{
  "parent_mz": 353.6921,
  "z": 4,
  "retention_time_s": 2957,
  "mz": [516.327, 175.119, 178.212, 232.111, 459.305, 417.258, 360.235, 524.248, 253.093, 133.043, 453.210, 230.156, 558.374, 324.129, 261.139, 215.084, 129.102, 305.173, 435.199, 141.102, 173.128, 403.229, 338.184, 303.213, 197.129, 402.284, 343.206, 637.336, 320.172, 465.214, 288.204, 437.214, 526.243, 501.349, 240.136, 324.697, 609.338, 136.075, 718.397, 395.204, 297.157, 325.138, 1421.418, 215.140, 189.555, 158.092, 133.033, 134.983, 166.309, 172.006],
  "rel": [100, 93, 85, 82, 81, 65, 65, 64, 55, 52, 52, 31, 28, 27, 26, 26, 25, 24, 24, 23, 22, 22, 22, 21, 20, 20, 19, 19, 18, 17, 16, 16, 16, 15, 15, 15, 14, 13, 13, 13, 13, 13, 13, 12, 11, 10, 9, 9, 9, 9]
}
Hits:
* SLHDALC(+57.02)VVK(+114.04)R [almost certain]
Molecular formula: C59H102N20O18S
Cleavages seen: 7 of 10
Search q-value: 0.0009
From protein: T-complex protein 1 subunit alpha (TCP1, P17987)
Species: Homo sapiens
Observed mass: 1410.739 Da
Interpreted peaks: 516.327 y3, 175.119 y1, 417.258 y2, 524.248 b5, 133.043 imm C(cam), 453.210 b4, 324.129 internal HDA, 435.199 b4-H2O, 173.128 a2, 338.184 b3, 637.336 b6, 320.172 b3-H2O, 437.214 internal LHDA, 609.338 a6, 158.092 y1-NH3

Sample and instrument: organism=Homo sapiens. Sample conditions: strain: HEK293T; material: cells; genotype: mysterin wild type overexpression; extract: K-ε-GG ubiquitin remnant peptide enrichment. Enzyme: trypsin. Mass spectrometer Orbitrap Fusion Lumos, fragmentation HCD.